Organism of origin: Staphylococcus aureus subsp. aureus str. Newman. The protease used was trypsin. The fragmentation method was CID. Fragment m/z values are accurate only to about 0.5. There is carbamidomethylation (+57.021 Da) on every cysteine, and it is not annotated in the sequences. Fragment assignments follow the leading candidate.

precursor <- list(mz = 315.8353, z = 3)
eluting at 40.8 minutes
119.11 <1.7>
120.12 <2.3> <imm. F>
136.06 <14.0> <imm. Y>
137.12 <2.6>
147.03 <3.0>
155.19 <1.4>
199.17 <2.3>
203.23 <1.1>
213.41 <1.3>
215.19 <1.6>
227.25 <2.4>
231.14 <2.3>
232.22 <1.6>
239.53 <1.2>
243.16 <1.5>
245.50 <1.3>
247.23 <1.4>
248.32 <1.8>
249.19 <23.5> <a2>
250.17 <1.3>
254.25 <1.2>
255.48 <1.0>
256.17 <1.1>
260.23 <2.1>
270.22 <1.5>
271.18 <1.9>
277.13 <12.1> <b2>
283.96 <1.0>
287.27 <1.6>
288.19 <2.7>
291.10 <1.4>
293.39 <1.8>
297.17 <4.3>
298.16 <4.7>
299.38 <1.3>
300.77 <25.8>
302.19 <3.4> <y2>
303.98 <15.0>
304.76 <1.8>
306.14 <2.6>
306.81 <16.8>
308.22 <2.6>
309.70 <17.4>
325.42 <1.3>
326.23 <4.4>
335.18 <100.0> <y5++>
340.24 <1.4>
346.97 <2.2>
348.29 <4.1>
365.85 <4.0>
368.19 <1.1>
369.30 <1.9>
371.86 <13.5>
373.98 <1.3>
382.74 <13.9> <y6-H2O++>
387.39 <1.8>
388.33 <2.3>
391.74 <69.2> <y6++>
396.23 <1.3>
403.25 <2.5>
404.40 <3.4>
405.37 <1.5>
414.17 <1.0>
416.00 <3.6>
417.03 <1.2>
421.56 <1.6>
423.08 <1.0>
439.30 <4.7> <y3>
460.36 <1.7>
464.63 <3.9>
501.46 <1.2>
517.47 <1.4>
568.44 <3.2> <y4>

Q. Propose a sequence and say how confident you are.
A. YLTEHFK[+8.0142]
Confidence: firm
Close rivals: none close

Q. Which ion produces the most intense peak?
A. At m/z 335.18 the ion is y5++, which denotes the last 5 residues (TEHFK), charge 2+.

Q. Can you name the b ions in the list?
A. b2.

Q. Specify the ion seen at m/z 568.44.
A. m/z 568.44 is assigned as y4, that is, the last 4 residues (EHFK), charge 1+.

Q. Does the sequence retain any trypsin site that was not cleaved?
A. None.